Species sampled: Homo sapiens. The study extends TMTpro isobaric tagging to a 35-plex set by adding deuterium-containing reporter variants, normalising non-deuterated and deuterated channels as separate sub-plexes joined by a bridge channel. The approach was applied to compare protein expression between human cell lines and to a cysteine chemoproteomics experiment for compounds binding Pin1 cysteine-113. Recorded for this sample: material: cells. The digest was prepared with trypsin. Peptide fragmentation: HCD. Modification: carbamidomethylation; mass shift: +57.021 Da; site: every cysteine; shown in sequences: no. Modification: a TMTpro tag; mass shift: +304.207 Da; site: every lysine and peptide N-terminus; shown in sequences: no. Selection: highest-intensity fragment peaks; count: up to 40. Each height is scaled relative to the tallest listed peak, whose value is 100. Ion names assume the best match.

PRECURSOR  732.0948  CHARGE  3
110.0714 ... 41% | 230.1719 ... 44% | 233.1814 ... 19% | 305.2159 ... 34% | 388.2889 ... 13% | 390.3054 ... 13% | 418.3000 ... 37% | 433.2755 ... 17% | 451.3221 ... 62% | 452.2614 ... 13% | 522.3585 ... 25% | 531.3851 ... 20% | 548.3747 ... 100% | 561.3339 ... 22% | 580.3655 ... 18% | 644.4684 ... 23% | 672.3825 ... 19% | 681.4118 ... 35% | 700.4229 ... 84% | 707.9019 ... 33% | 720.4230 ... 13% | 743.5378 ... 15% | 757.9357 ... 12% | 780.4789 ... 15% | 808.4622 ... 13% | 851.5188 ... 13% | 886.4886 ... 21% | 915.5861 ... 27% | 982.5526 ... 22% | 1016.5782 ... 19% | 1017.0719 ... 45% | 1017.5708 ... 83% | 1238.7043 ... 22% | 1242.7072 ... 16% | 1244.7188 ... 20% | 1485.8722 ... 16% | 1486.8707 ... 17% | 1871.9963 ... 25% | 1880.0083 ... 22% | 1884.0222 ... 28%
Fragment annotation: y1 +K 451.3221 | y2 +E 580.3655 | y3 +T 681.4118 | y4 +V 780.4789 | y5 +A 851.5188 | y6 +M 982.5526 | b1 +Q 433.2755 | b2 +Q 561.3339 | b4 2+ +WR 452.2614 | b8 2+ 672.3825 | b9 2+ +A 707.9019 | b4-NH3 886.4886 | tag ion 305.2159
Interpretation: QQWRPVLMAVTEK [99%]
PTMs: only the fixed ones
Elemental formula: C87[13C]14H166N22[15N]4O25S
Precursor mass error: +1.7 ppm
Matched intensity: 28%
Bond coverage: 9 of 12
Source protein: Beta-2-syntrophin (SNTB2, Q13425)
Organism: Homo sapiens